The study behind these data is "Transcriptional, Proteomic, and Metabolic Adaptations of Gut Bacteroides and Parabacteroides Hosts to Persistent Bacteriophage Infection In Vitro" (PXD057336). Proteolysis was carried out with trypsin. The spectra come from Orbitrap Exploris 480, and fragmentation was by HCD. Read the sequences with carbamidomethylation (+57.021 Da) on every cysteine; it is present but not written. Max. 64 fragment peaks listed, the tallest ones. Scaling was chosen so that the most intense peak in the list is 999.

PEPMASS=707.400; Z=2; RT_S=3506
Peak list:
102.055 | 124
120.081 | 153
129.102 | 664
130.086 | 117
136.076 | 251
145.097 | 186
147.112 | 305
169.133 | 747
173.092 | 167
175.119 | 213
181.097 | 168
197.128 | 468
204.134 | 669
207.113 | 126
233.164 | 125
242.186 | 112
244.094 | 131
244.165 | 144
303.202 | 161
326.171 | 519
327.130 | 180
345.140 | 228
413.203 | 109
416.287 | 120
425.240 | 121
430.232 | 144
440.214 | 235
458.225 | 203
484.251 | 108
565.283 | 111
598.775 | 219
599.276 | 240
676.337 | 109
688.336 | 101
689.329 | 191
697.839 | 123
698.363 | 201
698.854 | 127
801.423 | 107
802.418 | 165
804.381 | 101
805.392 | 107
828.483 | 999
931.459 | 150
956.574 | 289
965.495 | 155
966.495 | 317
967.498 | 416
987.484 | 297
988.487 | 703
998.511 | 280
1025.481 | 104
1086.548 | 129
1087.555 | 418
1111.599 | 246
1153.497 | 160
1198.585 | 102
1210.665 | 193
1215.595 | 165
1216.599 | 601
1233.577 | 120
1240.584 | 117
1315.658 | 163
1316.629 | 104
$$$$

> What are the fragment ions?
147.112 = y1 +K, 204.134 = y2 +G, 303.202 = y3 +V, 416.287 = y4 +L, 828.483 = y8, 956.574 = y9 +K, 244.094 = b3 +GGE, 345.140 = b4 +T, 458.225 = b5 +L, 998.511 = b10, 1111.599 = b11 +L, 1210.665 = b12 +V, 129.102 = y1-H2O, 130.086 = y1-NH3, 327.130 = b4-H2O, 440.214 = b5-H2O, 430.232 = a5, 413.203 = int(PSID), 102.055 = Imm-E

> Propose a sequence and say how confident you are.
{"GGETLKPSIDLVGK": "99%"}

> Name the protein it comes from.
Alkyl hydroperoxide reductase C (ahpC, A0A6N2WYC5, Bacteroides intestinalis), residues 174 to 187.